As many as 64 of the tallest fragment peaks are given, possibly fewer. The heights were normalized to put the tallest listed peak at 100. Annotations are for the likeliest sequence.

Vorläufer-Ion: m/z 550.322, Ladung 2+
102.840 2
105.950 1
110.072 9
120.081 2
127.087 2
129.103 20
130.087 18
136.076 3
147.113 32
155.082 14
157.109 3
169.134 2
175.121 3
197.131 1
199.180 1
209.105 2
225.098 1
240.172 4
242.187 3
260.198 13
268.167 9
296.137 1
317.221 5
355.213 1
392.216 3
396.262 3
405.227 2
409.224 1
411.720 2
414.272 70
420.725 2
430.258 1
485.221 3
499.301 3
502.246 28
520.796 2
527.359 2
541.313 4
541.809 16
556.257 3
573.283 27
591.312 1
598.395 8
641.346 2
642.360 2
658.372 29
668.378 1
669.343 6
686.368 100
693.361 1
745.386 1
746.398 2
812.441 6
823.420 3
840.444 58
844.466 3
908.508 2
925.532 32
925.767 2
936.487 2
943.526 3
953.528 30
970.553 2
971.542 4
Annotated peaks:
147.11 → y1 +K
260.20 → y2 +L
317.22 → y3 +G
414.27 → y4 +P
527.36 → y5 +L
598.40 → y6 +A
844.47 → y8 +MD
943.53 → y9 +V
502.25 → b4
573.28 → b5 +A
686.37 → b6 +L
392.22 → b7^2+ +P
840.44 → b8 +G
420.73 → b8^2+
953.53 → b9 +L
129.10 → y1-H2O
130.09 → y1-NH3
242.19 → y2-H2O
396.26 → y4-H2O
485.22 → b4-NH3
556.26 → b5-NH3
669.34 → b6-NH3
823.42 → b8-NH3
411.72 → b8-H2O^2+
658.37 → a6
925.53 → a9
541.31 → precursor-H2O^2+
541.81 → precursor-NH3^2+
127.09 → internal PG-CO
155.08 → internal PG
268.17 → internal LPG
ID: RVMDALPGLK
Conf.: high
PTMs: none | Chemical formula: C48H86N14O13S | Intensity explained: 88% | Backbone bonds with an ion: 8 of 9 | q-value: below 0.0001 | Organism: Nitratidesulfovibrio vulgaris | Neutral mass: 1098.629 Da

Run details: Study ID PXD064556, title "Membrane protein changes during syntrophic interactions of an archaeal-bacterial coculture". Organisms in this study: Nitratidesulfovibrio vulgaris str. Hildenborough and Methanococcus maripaludis S2. Recorded for this sample: material: whole cells; medium: CCMA medium, anaerobic, 37 °C; time: stationary phase. Digestion protease: trypsin. Instrument = Orbitrap Exploris 480; fragmentation = HCD.